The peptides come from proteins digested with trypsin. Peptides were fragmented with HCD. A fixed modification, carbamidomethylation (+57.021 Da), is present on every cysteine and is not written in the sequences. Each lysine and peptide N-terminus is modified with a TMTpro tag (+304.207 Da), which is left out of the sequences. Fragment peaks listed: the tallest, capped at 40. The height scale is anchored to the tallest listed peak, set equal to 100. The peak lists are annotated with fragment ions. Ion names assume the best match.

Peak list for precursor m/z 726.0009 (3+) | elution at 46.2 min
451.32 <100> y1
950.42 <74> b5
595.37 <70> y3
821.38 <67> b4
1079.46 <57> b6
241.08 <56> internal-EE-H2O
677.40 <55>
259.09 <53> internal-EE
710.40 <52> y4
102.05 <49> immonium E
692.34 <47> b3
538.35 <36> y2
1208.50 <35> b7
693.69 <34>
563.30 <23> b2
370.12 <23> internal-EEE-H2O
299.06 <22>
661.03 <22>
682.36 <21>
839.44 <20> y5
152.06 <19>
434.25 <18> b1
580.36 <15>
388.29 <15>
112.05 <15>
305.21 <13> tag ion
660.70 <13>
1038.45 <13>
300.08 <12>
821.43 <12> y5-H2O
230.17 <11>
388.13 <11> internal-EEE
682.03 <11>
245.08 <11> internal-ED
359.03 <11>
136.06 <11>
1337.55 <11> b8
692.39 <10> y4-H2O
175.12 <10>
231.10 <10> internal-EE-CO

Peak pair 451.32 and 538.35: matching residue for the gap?
The peaks are 87.03 apart, matching serine (S) with residue mass 87.03.

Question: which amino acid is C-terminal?
Lysine, symbol K.

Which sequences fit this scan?
EEEEEEEEEDGSK, 0.99

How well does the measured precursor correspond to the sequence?
The calculated value is m/z 726.0018, and the resulting error is -1.2 ppm.

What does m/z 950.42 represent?
m/z 950.42 corresponds to b5, i.e. the first 5 residues (EEEEE), charge 1+.

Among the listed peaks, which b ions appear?
b1, b2, b3, b4, b5, b6, b7 and b8.